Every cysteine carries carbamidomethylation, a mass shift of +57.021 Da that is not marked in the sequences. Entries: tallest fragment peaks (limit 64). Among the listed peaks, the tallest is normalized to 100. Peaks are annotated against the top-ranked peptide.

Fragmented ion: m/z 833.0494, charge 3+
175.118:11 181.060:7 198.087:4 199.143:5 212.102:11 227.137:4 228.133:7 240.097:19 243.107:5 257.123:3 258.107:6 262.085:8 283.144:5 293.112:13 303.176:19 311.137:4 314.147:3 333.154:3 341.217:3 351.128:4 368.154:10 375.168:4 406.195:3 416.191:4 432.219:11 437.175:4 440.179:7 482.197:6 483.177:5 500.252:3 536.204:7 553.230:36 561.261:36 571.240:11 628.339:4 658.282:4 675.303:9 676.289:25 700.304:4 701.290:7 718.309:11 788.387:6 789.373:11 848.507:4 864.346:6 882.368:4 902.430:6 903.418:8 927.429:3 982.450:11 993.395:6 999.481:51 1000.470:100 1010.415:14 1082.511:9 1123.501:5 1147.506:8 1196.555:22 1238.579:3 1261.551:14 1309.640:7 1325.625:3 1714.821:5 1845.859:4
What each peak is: y1 = 175.118, y2 = 303.176, y3 = 432.219, y4 = 561.261, y5 = 676.289, y6 = 789.373, y7 = 903.418, y8 = 1000.470, y9 = 1147.506, y10 = 1261.551, y16++ = 999.481, b2 = 258.107, b5 = 571.240, b6 = 718.309, b8 = 1010.415, b9 = 1123.501, y5-H2O = 658.282, y8-H2O = 982.450, b2-H2O = 240.097, b3-H2O = 368.154, b4-H2O = 482.197, b4-NH3 = 483.177, b5-H2O = 553.230, b6-H2O = 700.304, b6-NH3 = 701.290, b7-NH3 = 864.346, b8-NH3 = 993.395, internal PN = 212.102, internal LN = 228.133, internal QN = 243.107, internal QQ = 257.123, internal NM(ox) = 262.085, internal FY-CO = 283.144, internal YE = 293.112, internal FY = 311.137, internal QNA = 314.147, internal NAF = 333.154, internal ILN = 341.217, internal LNM(ox) = 375.168, internal YEI = 406.195, internal FYE = 440.179
Proposed peptides:
#1 EQQNAFYEILNM(ox)PNLN(deam)EEQR (moderate)
#2 EQQNAFYEILNM(ox)PN(deam)LNEEQR (very low)

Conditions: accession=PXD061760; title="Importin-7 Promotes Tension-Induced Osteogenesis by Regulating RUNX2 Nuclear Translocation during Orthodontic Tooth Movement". The sample was sourced from Rattus norvegicus. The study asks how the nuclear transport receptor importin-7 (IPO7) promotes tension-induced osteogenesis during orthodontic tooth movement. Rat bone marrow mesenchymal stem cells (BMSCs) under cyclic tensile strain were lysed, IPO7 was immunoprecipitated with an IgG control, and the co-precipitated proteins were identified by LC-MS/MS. Experimental condition: material: bone marrow mesenchymal stem cells (lysate); pull-down: anti-IPO7 antibody; extract: immunoprecipitate. The peptides result from digestion with trypsin. Acquisition instrument: Q Exactive. Note that fragments of known charge are reported as if singly charged.